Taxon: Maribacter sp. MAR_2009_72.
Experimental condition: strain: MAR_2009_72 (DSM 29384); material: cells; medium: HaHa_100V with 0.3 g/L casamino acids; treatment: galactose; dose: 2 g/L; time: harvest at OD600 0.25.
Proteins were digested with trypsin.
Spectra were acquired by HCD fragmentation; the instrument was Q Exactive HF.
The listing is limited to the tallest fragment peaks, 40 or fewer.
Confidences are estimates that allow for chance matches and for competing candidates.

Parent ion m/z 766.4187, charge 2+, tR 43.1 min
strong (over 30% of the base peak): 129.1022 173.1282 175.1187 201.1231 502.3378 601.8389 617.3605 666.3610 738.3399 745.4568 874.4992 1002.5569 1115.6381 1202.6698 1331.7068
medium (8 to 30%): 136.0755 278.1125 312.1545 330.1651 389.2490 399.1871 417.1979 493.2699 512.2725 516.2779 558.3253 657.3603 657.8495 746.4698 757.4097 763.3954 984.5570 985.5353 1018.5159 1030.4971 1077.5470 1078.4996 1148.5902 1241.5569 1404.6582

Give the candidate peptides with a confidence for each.
SLESLQEKDLTIR (confident, 99%)

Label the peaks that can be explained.
a2 (173.1282); y1 (175.1187); b2 (201.1231); b3-H2O (312.1545); b3 (330.1651); y3 (389.2490); b4-H2O (399.1871); b4 (417.1979); y8-NH3++ (493.2699); y4 (502.3378); b5-H2O (512.2725); y9++ (558.3253); y10++ (601.8389); y5 (617.3605); y11-H2O++ (657.3603); y11-NH3++ (657.8495); y11++ (666.3610); y6 (745.4568); precursor-H2O++ (757.4097); y7 (874.4992); y8-NH3 (985.5353); y8 (1002.5569); b9 (1030.4971); y9 (1115.6381); y10 (1202.6698); y11 (1331.7068)

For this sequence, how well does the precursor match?
The theoretical value, m/z 766.4199, yields a relative error of -1.6 ppm.

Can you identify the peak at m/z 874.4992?
m/z 874.4992 is labelled y7, which refers to the last 7 residues (EKDLTIR), charge 1+.

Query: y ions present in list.
y1, y3, y4, y5, y6, y7, y8, y9, y10 and y11.

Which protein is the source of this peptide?
Chemotaxis protein MotB (SAMN05192540_2766, A0A1H4R5U2, Maribacter dokdonensis), residues 97 to 109 (shared; other genes: 1).